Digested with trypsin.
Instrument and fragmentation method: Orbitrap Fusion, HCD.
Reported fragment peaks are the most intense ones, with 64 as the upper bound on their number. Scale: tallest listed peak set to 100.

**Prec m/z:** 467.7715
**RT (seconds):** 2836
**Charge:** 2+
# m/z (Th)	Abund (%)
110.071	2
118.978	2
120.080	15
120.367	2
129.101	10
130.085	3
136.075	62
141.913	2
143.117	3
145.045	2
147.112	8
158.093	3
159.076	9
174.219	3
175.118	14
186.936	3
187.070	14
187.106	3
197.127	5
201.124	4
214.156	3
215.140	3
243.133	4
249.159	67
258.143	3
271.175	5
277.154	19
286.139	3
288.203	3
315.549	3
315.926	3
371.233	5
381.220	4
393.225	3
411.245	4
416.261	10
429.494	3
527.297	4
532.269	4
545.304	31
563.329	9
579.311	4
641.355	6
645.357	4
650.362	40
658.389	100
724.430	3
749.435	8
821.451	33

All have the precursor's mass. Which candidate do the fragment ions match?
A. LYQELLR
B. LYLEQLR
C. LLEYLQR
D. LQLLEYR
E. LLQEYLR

(B)
A count of matched b and y ions gives 5 for A, 7 for B, 3 for C, 2 for D and 3 for E.

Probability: 0.99
Peak assignments: y1 175.118; y2 288.203; y3 416.261; y4 545.304; y5 658.389; y6 821.451; b2 277.154; y1-17 158.093; y2-17 271.175; y4-18 527.297; y5-17 641.355; a2 249.159; int(LE-28) 215.140; int(LE) 243.133; immonium Y 136.075